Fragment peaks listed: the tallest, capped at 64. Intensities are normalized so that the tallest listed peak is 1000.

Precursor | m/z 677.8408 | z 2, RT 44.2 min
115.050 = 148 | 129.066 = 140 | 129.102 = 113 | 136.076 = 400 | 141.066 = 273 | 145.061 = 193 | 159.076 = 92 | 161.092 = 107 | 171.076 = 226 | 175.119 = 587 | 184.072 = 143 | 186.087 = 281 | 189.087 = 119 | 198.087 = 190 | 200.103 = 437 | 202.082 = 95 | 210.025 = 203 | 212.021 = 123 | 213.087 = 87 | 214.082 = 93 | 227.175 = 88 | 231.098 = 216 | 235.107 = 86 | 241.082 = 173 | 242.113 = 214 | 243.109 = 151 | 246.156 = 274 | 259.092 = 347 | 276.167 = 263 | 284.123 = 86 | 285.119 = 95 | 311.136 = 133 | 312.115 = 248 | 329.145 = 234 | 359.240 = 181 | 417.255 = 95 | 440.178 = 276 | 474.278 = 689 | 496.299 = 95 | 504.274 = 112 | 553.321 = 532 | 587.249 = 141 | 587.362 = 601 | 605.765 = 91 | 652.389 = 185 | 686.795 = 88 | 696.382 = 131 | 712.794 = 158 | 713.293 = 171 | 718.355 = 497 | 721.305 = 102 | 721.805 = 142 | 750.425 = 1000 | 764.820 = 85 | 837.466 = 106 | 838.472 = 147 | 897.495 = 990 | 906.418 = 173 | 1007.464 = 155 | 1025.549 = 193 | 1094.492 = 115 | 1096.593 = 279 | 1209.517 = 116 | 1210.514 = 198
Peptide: EEAQFYLGK[+114.0429]R (confidence 0.99)
Mods: a diglycine remnant of ubiquitin on K9 | Formula: C60H91N17O19 | Theoretical neutral mass: 1353.6677 Da | Intensity explained: 49% | Bonds covered: 8 of 9 | From protein: 60s ribosomal protein l33-a-like protein (A0A0F7SHC6) | Taxon: Phaffia rhodozyma | Observed mass: 1353.667 Da
Ions assigned:
y1 175.119
y2 417.255
y3 474.278
y4 587.362
y5 750.425
y6 897.495
y7 1025.549
y8 1096.593
b2 259.092
b2-H2O 241.082
b3-H2O 312.115
b4-H2O 440.178
b5-H2O 587.249
a2 231.098
internal AQ 200.103
internal EAQ-H2O 311.136
internal EAQ 329.145
imm(Y) 136.076

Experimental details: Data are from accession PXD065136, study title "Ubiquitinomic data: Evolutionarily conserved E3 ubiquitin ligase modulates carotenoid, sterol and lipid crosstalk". The sample was sourced from Phaffia rhodozyma. Recorded for this sample: strain: CBS 6938; material: cells; time: 12 h culture; extract: K-ε-GG ubiquitin remnant peptide enrichment. The digest was prepared with trypsin. Instrument and fragmentation method: Q Exactive HF-X, HCD.